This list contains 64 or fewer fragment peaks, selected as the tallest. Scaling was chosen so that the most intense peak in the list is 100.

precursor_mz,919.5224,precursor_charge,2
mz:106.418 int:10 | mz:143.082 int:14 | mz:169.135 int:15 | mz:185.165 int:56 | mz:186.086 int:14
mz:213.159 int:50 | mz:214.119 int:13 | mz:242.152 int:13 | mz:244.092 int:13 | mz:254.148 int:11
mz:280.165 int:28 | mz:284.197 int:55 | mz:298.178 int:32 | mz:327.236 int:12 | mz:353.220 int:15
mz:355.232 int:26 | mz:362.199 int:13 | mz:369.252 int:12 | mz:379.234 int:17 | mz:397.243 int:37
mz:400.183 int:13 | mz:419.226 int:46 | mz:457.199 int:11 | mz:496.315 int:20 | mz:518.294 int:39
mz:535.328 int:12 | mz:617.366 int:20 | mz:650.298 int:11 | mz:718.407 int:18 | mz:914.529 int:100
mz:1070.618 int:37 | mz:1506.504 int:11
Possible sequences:
1. LVAAANEVGVPVTVVGSGAK (confidence 0.99)
Modified residues: none; Formula: C81H140N22O26; Share of listed intensity explained: 86%; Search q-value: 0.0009; Observed mass: 1837.030 Da; Termini: one end was not made by the enzyme; Order not shown by the fragments: L1-V2, A5-V8, G9-V10, P11-V12, S17-K20
Ions assigned:
- 362.20: y4
- 419.23: y5
- 518.29: y6
- 617.37: y7
- 718.41: y8
- 914.53: y10
- 1070.62: y12
- 213.16: b2
- 284.20: b3
- 355.23: b4
- 185.17: a2
- 327.24: a4
- 143.08: int(AA)
- 186.09: int(AN)
- 214.12: int(AAA)
- 244.09: int(NE)
- 254.15: int(GVP)
- 280.17: int(PVT-H2O)
- 298.18: int(PVT)
- 353.22: int(VGVP)
- 397.24: int(VPVT)
- 400.18: int(NEVG)
- 496.32: int(PVTVV)

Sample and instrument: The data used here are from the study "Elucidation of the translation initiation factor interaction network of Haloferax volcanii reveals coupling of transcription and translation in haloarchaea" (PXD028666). The specimen is from Haloferax volcanii. Enzyme: trypsin. Spectra were recorded on LTQ Orbitrap Velos using HCD fragmentation.